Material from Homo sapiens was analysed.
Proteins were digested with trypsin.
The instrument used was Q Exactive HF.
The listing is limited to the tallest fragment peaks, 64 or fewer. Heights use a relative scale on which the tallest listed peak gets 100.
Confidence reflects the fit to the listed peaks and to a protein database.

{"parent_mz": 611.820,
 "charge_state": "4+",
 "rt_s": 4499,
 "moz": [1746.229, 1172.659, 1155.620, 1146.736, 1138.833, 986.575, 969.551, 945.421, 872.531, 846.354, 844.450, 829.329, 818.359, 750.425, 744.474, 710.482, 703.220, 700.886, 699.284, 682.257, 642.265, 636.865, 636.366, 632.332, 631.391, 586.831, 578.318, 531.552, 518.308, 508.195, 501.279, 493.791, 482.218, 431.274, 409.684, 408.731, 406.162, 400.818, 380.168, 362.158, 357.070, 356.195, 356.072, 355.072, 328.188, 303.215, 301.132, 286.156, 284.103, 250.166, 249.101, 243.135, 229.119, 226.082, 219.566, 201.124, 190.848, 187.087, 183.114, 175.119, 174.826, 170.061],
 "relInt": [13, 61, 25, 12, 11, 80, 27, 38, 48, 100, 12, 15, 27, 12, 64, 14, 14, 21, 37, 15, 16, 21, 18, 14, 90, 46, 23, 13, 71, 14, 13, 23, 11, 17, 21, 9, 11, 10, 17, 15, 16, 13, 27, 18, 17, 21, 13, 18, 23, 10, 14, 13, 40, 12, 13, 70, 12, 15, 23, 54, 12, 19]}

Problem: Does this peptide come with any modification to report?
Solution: None to report.

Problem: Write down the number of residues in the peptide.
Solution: Residues: 20.

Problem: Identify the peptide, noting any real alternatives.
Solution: NQHFDGFVVEVWNQLLSQKR, probability 0.99

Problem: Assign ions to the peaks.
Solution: 175.119 = y1+, 183.114 = int. LS-H2O, 201.124 = int. LS, 226.082 = b2-NH3+, 229.119 = int. VE, 286.156 = int. VW, 301.132 = int. WN, 303.215 = y2+, 328.188 = int. VVE, 356.195 = int. NQL, 362.158 = b3-H2O+, 380.168 = b3+, 431.274 = y3+, 493.791 = y8++, 501.279 = y4-NH3+, 518.308 = y4+, 578.318 = y9-NH3++, 586.831 = y9++, 631.391 = y5+, 636.366 = y10++, 636.865 = y10++ isotope, 642.265 = b5+, 682.257 = b6-NH3+, 699.284 = b6+, 700.886 = y11++, 744.474 = y6+, 750.425 = y12++, 818.359 = a7+, 829.329 = b7-NH3+, 846.354 = b7+, 872.531 = y7+, 945.421 = b8+, 969.551 = y8-NH3+, 986.575 = y8+, 1155.620 = y9-NH3+, 1172.659 = y9+